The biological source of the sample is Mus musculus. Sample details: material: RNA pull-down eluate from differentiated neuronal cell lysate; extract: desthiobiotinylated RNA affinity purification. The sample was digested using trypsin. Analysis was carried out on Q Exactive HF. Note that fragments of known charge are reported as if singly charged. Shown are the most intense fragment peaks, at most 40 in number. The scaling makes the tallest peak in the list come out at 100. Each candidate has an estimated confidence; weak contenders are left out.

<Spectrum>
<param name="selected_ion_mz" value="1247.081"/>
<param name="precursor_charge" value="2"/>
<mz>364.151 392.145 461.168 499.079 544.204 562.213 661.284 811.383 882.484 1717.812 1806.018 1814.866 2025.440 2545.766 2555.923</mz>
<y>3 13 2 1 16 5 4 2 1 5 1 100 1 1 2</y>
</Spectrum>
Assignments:
y20	1717.81
y21	1814.87
b3	392.15
b4-H2O	461.17
b5-H2O	562.21
b6-H2O	661.28
a3	364.15
Peptide matches:
#1 [+42.0106]-ADYSTVPPPSSGSAGGGGGGVVNDAFK, 60%
#2 other, 40%
Measured neutral mass: 2492.147 Da